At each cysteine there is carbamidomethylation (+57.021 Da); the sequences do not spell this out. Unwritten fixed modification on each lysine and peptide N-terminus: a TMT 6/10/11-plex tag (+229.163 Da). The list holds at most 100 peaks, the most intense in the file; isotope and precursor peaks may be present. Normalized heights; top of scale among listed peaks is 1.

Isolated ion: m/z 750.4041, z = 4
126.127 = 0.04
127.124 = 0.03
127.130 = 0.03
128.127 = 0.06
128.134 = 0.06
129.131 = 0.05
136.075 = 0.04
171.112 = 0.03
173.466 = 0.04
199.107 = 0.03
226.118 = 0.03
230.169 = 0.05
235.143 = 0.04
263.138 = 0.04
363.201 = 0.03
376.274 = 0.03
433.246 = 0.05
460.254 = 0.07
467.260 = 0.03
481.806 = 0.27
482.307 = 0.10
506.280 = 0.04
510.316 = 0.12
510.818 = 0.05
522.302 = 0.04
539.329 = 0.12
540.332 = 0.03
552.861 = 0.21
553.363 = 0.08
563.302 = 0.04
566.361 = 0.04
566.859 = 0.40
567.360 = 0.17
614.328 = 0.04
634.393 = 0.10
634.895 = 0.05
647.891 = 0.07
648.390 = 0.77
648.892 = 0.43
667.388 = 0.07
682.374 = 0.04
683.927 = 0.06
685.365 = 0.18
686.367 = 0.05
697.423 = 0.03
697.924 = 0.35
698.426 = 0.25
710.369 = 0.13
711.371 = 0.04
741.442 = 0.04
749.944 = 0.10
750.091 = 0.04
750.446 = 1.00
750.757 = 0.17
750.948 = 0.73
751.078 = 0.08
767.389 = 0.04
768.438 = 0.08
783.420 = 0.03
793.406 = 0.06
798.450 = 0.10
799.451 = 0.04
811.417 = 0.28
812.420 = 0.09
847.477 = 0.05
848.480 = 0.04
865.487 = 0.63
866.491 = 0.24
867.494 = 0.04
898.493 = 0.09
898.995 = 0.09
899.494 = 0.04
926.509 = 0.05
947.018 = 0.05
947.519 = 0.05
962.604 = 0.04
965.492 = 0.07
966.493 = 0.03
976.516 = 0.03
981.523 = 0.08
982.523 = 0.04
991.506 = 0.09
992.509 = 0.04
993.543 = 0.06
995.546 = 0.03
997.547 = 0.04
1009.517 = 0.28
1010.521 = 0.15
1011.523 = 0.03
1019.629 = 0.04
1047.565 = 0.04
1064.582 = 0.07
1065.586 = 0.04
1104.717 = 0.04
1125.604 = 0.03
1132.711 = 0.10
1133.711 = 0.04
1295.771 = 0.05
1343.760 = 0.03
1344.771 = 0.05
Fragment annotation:
ion	m/z
y5	539.329
y7	667.388
y8	768.438
y9	865.487
y9^2	433.246
y10	993.543
y11	1064.582
y19^2	898.493
y20^2	947.018
y21^2	995.546
b2	506.280
b3	563.302
b4	710.369
b5	811.417
b7	1009.517
y5-NH3	522.302
y9-H2O	847.477
y10-NH3	976.516
y11-NH3	1047.565
b5-H2O	793.406
b7-H2O	991.506
a4	682.374
a5	783.420
a7	981.523
internal APG	226.118
internal PPPA	363.201
internal PPPPA	460.254
internal PGALQ	467.260
cleaved tag	230.169
reporter	126.127
reporter	127.124
reporter	127.130
reporter	128.127
reporter	128.134
reporter	129.131
y5 isotope	540.332
b4 isotope	711.371
b5 isotope	812.420
y9-H2O isotope	848.480
y9 isotope	866.491
y9 2nd isotope	867.494
y19^2 isotope	898.995
y19^2 2nd isotope	899.494
y20^2 isotope	947.519
a7 isotope	982.523
b7-H2O isotope	992.509
b7 isotope	1010.521
b7 2nd isotope	1011.523
y11 isotope	1065.586
Putative peptide: FEGFTPTPPPPAPGALQAQPTGAPGPIR [0.99]
Mods: only the fixed ones
Molecular formula: C136[13C]4H213N34[15N]O38
Cleavages seen: 13 of 27
Protein match: Putative calcium ion binding protein (CTHT_0015240, G0S1Y0)
Location: 107-134
Measured neutral mass: 2997.587 Da

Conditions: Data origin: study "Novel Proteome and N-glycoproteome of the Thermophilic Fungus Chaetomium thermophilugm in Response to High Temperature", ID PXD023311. Sample source (organism): Thermochaetoides thermophila. Sample conditions: strain: CGMCC 3.17990; material: mycelium; medium: CCM medium; time: 3 days growth; temperature: 30, 50 and 55 °C mixed in one TMT set; fraction: 17. The proteins underwent trypsin digestion. These are HCD spectra acquired on Q Exactive Plus.